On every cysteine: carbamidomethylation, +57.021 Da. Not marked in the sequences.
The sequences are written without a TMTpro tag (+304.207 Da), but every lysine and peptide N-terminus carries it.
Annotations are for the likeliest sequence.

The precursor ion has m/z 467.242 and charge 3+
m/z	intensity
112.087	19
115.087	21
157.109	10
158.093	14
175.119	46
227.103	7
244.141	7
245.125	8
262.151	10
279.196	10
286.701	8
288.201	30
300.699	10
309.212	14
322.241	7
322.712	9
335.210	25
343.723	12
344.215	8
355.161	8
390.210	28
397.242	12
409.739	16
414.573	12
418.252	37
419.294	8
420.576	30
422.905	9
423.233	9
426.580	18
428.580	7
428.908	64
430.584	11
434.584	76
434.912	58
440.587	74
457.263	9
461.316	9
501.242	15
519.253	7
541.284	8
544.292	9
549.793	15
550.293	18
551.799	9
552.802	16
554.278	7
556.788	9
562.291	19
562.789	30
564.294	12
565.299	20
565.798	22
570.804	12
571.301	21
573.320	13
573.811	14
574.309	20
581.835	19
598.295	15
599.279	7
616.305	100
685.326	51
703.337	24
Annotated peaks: {"y1": 175.119, "y2": 262.151, "y3": 390.210, "y4": 519.253, "y5": 616.305, "b1": 461.316, "b2++": 309.212, "y1-H2O": 157.109, "y1-NH3": 158.093, "y2-H2O": 244.141, "y2-NH3": 245.125, "y4-H2O": 501.242, "y5-H2O": 598.295, "y5-NH3": 599.279, "y6-H3PO4": 685.326, "b2-NH3++": 300.699, "b3-H3PO4++": 343.723, "precursor-H3PO4+++": 434.584, "int. PEQ": 355.161, "imm R-NH3": 112.087}
Top candidate: RRS[+79.9663]PEQSR (confidence 99%)
Intensity explained: 36%; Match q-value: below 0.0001; Neutral mass: 1398.704 Da

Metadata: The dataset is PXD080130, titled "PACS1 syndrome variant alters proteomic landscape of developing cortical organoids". Origin (species): Homo sapiens. Recorded for this sample: material: cortical organoids. Enzyme used for proteolysis: trypsin. Spectra were recorded on Orbitrap Fusion Lumos using HCD fragmentation.